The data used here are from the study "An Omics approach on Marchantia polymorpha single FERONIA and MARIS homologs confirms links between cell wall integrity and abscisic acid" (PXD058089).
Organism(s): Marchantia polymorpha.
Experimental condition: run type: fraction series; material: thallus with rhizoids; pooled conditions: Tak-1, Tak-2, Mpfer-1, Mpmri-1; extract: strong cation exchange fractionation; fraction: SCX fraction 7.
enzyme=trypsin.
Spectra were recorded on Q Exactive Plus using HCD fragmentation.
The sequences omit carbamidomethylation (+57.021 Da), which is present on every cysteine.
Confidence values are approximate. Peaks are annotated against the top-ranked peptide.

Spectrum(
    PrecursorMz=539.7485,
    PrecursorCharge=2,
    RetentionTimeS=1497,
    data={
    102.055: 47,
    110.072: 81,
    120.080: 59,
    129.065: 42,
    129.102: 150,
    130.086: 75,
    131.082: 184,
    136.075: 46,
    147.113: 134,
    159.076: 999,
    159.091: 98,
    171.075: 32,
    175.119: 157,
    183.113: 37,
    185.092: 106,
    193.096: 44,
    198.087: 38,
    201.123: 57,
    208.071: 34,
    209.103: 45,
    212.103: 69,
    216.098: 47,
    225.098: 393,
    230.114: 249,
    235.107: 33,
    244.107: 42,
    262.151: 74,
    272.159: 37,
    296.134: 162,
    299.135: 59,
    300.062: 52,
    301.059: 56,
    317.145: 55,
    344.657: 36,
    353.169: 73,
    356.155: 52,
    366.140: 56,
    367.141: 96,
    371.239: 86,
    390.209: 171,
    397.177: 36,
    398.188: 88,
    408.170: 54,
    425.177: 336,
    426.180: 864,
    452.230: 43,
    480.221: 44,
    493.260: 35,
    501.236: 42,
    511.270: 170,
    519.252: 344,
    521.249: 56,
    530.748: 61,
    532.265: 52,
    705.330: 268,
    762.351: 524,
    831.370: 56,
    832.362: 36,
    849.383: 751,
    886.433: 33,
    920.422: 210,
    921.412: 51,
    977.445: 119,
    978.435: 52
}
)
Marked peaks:
- 175.119: y1+ +R
- 262.151: y2+ +S
- 390.209: y3+ +Q
- 519.252: y4+ +E
- 705.330: y5+ +W
- 353.169: y5++
- 762.351: y6+ +G
- 849.383: y7+ +S
- 920.422: y8+ +A
- 977.445: y9+ +G
- 159.076: b2+ +TG
- 230.114: b3+ +A
- 317.145: b4+ +S
- 501.236: y4-H2O+
- 344.657: y5-NH3++
- 831.370: y7-H2O+
- 832.362: y7-NH3+
- 480.221: y9-H2O++
- 212.103: b3-H2O+
- 299.135: b4-H2O+
- 356.155: b5-H2O+
- 131.082: a2+
- 530.748: parent-H2O++
- 129.065: int(GA)
- 198.087: int(QS-H2O)
- 216.098: int(QS)
- 244.107: int(GW)
- 102.055: immonium E
- 159.091: immonium W
First choice: TGASGWEQSR
P(correct): 99%
Protein's organism: Marchantia polymorpha
Measured neutral mass: 1077.482 Da